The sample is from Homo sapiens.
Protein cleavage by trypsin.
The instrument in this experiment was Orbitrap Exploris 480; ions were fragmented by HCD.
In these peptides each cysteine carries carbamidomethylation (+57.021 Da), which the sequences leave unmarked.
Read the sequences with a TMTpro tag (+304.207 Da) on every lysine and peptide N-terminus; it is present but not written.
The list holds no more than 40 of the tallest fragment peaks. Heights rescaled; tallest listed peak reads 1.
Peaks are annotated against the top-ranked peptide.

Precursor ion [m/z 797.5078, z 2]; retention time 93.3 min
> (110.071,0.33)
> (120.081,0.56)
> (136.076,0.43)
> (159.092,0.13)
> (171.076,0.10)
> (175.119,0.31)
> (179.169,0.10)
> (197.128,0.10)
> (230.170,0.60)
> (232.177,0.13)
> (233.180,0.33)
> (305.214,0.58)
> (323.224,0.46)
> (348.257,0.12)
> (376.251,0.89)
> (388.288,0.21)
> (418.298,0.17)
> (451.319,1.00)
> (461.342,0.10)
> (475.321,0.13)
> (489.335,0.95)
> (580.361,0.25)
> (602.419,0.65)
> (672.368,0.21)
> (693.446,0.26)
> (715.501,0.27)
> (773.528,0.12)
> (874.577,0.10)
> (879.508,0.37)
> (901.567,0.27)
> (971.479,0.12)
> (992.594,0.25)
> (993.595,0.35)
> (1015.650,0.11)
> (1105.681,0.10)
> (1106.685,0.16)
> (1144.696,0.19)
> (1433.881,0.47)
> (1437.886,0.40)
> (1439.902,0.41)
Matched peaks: 305.214 -> intact tag, 348.257 -> a1, 376.251 -> b1, 451.319 -> y1, 461.342 -> a2, 489.335 -> b2, 580.361 -> y2, 602.419 -> b3, 693.446 -> y3, 715.501 -> b4, 879.508 -> y5, 901.567 -> b6, 992.594 -> y6, 1105.681 -> y7
Rank 1: ALILGELEK
Est. probability: 99%
Close rivals: nothing close
PTMs: only the fixed ones
Formula: C61[13C]14H130N12[15N]4O20
Calculated mass: 1592.9998 Da
From protein: Out at first protein homolog (OAF, Q86UD1)
Protein's organism: Homo sapiens
Neutral mass: 1593.001 Da